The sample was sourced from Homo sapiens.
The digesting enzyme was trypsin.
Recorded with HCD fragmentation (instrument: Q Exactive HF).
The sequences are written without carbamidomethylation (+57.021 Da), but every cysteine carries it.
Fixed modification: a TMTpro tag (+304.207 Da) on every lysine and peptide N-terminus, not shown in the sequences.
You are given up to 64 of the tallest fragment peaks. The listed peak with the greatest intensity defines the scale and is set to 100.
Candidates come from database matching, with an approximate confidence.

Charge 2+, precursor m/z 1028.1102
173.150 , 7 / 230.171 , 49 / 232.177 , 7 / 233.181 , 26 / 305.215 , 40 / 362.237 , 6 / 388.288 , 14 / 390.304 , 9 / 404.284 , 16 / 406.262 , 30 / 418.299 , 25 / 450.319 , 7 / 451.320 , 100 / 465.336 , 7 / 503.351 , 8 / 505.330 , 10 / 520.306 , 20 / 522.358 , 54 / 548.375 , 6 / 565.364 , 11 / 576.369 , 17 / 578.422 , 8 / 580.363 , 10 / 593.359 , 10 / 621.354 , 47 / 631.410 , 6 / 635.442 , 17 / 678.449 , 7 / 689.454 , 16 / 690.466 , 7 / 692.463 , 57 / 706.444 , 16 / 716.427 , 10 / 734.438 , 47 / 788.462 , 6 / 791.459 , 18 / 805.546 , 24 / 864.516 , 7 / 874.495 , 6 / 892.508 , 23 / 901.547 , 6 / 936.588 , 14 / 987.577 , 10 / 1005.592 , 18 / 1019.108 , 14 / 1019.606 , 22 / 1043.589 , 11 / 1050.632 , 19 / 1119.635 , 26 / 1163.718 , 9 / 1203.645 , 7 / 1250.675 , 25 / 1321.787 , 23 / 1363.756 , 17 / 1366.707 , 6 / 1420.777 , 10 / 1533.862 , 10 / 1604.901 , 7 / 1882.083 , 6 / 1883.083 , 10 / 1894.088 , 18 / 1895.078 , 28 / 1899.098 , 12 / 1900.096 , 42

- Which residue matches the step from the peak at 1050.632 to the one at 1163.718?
  They sit 113.086 apart, and that matches leucine or isoleucine (L/I) (residue mass 113.084).

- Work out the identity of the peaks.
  [(305.215, "intact tag"), (406.262, "b1+"), (451.320, "y1+"), (505.330, "y2-NH3+"), (520.306, "b2+"), (522.358, "y2+"), (593.359, "a3+"), (621.354, "b3+"), (635.442, "y3+"), (692.463, "y4+"), (706.444, "a4+"), (716.427, "b4-H2O+"), (734.438, "b4+"), (791.459, "b5+"), (805.546, "y5+"), (864.516, "a6+"), (874.495, "b6-H2O+"), (892.508, "b6+"), (936.588, "y6+"), (987.577, "b7-H2O+"), (1005.592, "b7+"), (1019.108, "parent-H2O++"), (1019.606, "parent-NH3++"), (1050.632, "y7+"), (1119.635, "b8+"), (1163.718, "y8+"), (1250.675, "b9+"), (1321.787, "y10+"), (1363.756, "b10+"), (1420.777, "b11+"), (1533.862, "b12+"), (1604.901, "b13+")]

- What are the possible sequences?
  - TNTIGTLNMLGLAK 0.99